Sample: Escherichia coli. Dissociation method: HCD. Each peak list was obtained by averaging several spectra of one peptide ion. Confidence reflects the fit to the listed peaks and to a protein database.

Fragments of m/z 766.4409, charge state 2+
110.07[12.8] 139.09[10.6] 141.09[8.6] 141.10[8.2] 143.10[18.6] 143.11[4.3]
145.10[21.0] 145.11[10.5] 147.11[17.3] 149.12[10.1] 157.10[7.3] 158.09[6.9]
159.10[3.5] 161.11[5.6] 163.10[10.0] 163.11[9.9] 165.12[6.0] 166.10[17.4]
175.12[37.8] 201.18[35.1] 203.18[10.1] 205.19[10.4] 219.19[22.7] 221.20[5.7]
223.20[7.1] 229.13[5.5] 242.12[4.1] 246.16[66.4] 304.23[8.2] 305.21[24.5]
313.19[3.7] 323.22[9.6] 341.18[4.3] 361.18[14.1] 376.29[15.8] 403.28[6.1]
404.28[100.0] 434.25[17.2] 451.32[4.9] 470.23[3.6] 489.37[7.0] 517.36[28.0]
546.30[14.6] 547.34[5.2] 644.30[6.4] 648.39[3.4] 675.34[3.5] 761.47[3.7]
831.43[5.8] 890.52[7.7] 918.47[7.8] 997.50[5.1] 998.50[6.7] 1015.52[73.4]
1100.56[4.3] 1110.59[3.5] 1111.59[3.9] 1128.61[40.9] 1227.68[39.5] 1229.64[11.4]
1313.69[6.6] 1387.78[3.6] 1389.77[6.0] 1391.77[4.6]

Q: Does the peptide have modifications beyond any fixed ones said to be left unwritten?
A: Yes, an iTRAQ 8-plex tag on the N-terminus.

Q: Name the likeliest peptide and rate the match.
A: [iTRAQ8plex]-VLPSGVESNVAR 0.99

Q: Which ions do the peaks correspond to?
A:
ion	m/z
GV internal	157.10
y(1)-NH3	158.09
y(1)	175.12
y(2)-NH3	229.13
PSG internal	242.12
y(2)	246.16
intact tag	305.21
PSGV internal	341.18
a(1)	376.29
b(1)	404.28
PSGVE internal	470.23
a(2)	489.37
b(2)	517.36
y(5)	546.30
y(6)	675.34
y(8)	831.43
y(9)	918.47
y(10)-H2O	997.50
y(10)-NH3	998.50
y(10)	1015.52
y(11)-H2O	1110.59
y(11)-NH3	1111.59
y(11)	1128.61

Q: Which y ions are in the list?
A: y1, y2, y5, y6, y8, y9, y10 and y11.